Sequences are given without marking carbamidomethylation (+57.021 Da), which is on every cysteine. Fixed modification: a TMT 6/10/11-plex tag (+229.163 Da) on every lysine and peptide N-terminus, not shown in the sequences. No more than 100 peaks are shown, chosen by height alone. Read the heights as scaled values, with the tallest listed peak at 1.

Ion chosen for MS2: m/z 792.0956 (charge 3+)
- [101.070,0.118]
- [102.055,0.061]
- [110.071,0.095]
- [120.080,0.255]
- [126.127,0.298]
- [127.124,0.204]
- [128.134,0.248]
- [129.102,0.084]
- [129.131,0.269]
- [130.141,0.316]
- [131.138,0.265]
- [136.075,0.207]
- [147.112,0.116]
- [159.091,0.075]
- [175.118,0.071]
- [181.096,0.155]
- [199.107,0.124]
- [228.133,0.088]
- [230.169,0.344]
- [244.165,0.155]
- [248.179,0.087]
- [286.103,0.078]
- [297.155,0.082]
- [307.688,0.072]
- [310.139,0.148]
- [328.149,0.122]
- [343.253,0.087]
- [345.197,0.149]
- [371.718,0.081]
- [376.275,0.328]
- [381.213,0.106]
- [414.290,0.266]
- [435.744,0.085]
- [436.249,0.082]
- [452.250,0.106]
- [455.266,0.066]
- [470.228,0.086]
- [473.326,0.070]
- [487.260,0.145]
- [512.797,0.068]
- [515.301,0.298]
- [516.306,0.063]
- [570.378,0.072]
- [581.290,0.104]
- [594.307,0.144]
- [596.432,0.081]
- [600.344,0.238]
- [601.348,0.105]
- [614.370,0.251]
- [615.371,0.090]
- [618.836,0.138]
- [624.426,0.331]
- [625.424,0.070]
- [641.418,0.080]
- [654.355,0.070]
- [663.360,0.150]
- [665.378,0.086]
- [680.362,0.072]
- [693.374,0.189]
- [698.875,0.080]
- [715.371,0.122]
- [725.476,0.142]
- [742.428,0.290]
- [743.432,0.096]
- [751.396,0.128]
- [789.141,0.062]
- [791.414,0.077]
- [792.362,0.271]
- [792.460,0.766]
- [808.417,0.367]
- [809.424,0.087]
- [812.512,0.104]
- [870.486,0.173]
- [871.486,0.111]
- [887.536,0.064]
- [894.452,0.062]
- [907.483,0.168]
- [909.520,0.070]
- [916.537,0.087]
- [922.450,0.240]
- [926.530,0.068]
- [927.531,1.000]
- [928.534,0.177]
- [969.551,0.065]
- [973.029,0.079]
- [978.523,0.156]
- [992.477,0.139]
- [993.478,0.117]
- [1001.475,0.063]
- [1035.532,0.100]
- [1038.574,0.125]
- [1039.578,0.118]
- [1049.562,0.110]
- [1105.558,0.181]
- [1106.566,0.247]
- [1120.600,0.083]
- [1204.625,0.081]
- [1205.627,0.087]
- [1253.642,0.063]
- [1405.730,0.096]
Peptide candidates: unknown
Measured neutral mass: 2373.265 Da

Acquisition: Origin (species): Felis catus. Sample conditions: material: kidney cortex. The protein sample was treated with trypsin for digestion. Data acquired on Orbitrap Fusion Lumos.